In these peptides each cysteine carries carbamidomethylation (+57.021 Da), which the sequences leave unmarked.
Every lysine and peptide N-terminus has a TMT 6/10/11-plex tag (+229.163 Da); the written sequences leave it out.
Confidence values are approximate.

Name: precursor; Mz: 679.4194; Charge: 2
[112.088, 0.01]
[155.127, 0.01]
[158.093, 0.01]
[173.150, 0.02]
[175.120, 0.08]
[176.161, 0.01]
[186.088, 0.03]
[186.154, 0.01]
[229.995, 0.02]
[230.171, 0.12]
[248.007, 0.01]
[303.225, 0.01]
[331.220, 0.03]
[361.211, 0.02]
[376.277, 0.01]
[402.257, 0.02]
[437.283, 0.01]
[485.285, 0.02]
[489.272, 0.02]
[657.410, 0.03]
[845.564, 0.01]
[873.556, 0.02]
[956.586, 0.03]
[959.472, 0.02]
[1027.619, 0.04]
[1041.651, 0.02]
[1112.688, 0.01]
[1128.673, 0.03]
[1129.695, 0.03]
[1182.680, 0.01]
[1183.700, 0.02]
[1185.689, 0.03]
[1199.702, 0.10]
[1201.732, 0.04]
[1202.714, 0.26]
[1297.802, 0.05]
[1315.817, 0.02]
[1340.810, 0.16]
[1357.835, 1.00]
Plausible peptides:
1. TAGGKPAAAR	fairly high, 90%
Chemical formula: C53[13C]8H106N16[15N]2O16; Calculated mass: 1356.8243 Da; Share of listed intensity explained: 60%; Backbone bonds with an ion: 6 of 9; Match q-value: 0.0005; Taxon: Cupriavidus necator; Neutral mass: 1356.824 Da; Order not shown by the fragments: G3-K5, P6-A7
Annotated peaks: [(112.088, "imm(R-NH3)"), (158.093, "y1-NH3"), (175.120, "y1"), (230.171, "intact tag"), (303.225, "a1"), (331.220, "b1"), (402.257, "b2"), (437.283, "b5 2+"), (485.285, "y5"), (845.564, "a5"), (873.556, "b5"), (956.586, "y8"), (1027.619, "y9"), (1041.651, "b7"), (1112.688, "b8"), (1357.835, "p")]

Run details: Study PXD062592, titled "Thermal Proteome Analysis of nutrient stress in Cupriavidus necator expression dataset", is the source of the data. The sample comes from Cupriavidus necator H16. The sample: strain: H16; material: cells. Protease used: trypsin. MS used: Q Exactive. Peaks come from MaxQuant's processed lists, in which most multiply charged fragments are given as 1+.